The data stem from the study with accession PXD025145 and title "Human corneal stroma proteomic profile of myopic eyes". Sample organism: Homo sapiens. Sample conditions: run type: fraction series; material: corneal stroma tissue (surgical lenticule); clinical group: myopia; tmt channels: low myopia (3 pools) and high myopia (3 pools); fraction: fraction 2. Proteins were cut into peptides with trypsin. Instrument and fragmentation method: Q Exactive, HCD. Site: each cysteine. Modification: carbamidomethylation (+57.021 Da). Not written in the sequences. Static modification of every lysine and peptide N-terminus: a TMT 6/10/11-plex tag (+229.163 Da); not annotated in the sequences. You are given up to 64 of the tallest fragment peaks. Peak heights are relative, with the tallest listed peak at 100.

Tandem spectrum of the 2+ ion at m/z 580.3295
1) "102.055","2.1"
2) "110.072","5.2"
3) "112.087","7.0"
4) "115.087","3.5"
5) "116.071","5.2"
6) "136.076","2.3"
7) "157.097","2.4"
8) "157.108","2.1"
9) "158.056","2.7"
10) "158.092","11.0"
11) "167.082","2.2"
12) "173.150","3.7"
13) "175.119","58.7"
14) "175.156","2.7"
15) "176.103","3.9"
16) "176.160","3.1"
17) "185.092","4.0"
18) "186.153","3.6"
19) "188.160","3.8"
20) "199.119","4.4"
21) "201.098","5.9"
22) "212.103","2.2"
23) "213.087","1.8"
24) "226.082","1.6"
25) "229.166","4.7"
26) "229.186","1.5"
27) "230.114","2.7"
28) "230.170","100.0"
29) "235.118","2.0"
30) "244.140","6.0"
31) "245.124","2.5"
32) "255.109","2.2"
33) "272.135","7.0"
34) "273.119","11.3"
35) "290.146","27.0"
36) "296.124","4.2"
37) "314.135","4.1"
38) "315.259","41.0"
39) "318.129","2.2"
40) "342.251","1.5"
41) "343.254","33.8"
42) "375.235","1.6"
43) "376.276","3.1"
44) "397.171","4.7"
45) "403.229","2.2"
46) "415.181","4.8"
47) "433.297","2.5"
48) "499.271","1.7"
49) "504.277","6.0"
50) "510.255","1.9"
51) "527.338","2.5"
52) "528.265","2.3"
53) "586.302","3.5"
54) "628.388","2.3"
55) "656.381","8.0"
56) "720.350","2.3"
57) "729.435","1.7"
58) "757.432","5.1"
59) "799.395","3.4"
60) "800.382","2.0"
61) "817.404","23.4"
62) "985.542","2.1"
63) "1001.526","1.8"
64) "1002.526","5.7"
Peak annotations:
y1	175.119
y2	290.146
y3	403.229
y4	504.277
y6	720.350
y7	817.404
b1	343.254
b3	527.338
b4	656.381
b5	757.432
b7	985.542
y1-H2O	157.108
y1-NH3	158.092
y2-H2O	272.135
y2-NH3	273.119
y7-H2O	799.395
y7-NH3	800.382
a1	315.259
a4	628.388
a5	729.435
int(PS-CO)	157.097
int(PS-H2O)	167.082
int(PS)	185.092
int(PSE-H2O)	296.124
int(PSE)	314.135
int(SET)	318.129
int(PSET)	415.181
int(PSETL)	528.265
Imm-E	102.055
Imm-R-NH3	112.087
tag ion	230.170
Best match: IPSETLN(+0.98)R, probability 0.99
Modifications: deamidation on N7
Monoisotopic mass: 1158.6447 Da
Precursor error: -0.3 ppm
Intensity explained: 79%
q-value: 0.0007
Organism: Homo sapiens
Observed mass: 1158.644 Da
Order not shown by the fragments: none